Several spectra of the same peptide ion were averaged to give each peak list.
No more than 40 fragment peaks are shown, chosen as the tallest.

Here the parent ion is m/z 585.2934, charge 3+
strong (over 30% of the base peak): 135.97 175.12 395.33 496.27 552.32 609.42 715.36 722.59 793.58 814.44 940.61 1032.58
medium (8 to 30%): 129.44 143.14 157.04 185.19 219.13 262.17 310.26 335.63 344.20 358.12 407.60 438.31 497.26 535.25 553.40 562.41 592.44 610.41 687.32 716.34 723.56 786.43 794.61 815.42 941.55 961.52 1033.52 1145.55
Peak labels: 175.12: y1; 395.33: y3; 496.27: y4; 609.42: y5; 722.59: y6; 793.58: y7; 940.61: y8; 310.26: b3; 438.31: b4; 552.32: b5; 715.36: b6; 358.12: b6++; 814.44: b7; 407.60: b7++; 961.52: b8; 1032.58: b9; 1145.55: b10; 592.44: y5-NH3; 535.25: b5-NH3; 687.32: a6; 135.97: immonium Y; 497.26: y4 isotope; 553.40: b5 isotope; 610.41: y5 isotope; 716.34: b6 isotope; 723.56: y6 isotope; 794.61: y7 isotope; 815.42: b7 isotope; 941.55: y8 isotope; 1033.52: b9 isotope
Top candidate: HN[Deamidated]GQNYVFALLTGYR
How sure: 95%
Competing matches: none
Modifications: deamidation on N2 | Matched intensity: 88% | Bond coverage: 11 of 14 | Residues the ladder does not order: H1-G3, G13-Y14

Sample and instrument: Sample organism: Zea mays. Ion dissociation was performed by HCD. Fragment tolerance: 0.5 m/z.